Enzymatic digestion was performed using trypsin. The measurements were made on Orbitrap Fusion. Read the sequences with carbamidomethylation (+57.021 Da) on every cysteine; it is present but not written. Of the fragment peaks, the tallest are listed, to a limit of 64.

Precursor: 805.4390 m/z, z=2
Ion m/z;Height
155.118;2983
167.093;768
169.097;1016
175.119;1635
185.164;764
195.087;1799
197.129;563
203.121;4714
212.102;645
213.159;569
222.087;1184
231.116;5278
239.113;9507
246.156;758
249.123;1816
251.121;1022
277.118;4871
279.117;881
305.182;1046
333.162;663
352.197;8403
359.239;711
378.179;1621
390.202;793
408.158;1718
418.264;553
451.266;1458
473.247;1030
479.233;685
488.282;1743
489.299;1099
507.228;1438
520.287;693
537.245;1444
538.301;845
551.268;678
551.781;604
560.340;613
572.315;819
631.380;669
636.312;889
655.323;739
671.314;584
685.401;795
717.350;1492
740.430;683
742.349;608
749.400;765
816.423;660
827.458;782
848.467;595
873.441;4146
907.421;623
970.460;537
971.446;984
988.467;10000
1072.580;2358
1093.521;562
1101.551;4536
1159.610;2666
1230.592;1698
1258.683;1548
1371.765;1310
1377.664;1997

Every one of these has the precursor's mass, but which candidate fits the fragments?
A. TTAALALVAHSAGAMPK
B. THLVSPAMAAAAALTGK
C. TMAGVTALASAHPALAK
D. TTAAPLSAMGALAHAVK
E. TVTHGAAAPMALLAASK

B, that is, THLVSPAMAAAAALTGK.

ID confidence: 99%
Peak assignments:
- 239.113: b2
- 305.182: y3
- 352.197: b3
- 418.264: y4
- 451.266: b4
- 489.299: y5
- 520.287: b5-H2O
- 538.301: b5
- 560.340: y6
- 631.380: y7
- 1072.580: y12
- 1159.610: y13
- 1258.683: y14
- 1371.765: y15